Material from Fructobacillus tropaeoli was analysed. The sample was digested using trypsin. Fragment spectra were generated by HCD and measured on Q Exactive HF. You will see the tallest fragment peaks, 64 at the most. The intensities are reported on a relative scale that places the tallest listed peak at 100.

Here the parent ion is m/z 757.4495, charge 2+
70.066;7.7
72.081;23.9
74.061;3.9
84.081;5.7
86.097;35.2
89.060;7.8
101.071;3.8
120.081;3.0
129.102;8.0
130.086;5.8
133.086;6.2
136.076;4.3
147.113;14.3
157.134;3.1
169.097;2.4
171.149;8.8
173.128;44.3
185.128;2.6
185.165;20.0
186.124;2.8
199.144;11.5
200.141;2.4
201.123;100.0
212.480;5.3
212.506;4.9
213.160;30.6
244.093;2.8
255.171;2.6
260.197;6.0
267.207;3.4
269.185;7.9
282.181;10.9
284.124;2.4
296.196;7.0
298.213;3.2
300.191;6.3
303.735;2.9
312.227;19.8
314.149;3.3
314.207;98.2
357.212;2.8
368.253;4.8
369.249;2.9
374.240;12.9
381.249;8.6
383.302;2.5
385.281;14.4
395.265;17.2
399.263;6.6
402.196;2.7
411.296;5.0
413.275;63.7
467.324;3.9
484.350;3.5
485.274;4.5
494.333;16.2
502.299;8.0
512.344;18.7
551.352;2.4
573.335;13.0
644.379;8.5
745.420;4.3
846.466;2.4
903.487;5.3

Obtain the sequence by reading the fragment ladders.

For the precursor at m/z 757.4495 in charge state 2+, the neutral mass is 1512.884 Da.

y ladder, read from the C-terminal end, beginning with water plus a proton (19.018):
y1 147.113: +128.095 = K
y2 260.197: +113.084 = L/I
y3 374.240: +114.043 = N
y4 502.299: +128.059 = Q
y5 573.335: +71.036 = A
y7 745.420: +172.085 = perhaps A + T (order unknown)
y8 846.466: +101.046 = T
y9 903.487: +57.021 = G
MH+ - last y ion: 610.40 = a stretch of undetermined residues

b-ion series, N-terminus onward, starting at 1.007 (a proton):
b2 201.123: +200.116 = perhaps L/I + S, or T + V (order unknown)
b3 314.207: +113.084 = L/I
b4 413.275: +99.068 = V
b5 512.344: +99.069 = V

Between the cleavages of b 512.344 and y 903.487, by the precursor mass: 99.07 = V

That gives <gap 200.116>LVVVGT<gap 172.085>AQNLK; these steps do not settle the rest. Mass does not tell L from I, so L stands for either.

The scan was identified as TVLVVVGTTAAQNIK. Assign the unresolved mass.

TV accounts for the 200.116 gap (calc. 200.116).
TA accounts for the 172.085 gap (calc. 172.085).
The peptide's calculated mass is 1512.888 Da.

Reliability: 0.99
Assigned peaks: 72.081 imm. V, 74.061 a1, 84.081 imm. K-NH3, 86.097 imm. L/I, 101.071 imm. Q, 129.102 y1-H2O, 130.086 y1-NH3, 147.113 y1, 171.149 internal-VV-CO, 173.128 a2, 185.165 internal-VL-CO, 199.144 internal-VV, 201.123 b2, 213.160 internal-VL, 260.197 y2, 296.196 b3-H2O, 298.213 internal-VVV, 312.227 internal-VLV, 314.207 b3, 357.212 y3-NH3, 374.240 y3, 385.281 a4, 395.265 b4-H2O, 411.296 internal-VLVV, 413.275 b4, 484.350 a5, 485.274 y4-NH3, 494.333 b5-H2O, 502.299 y4, 512.344 b5, 573.335 y5, 745.420 y7, 846.466 y8, 903.487 y9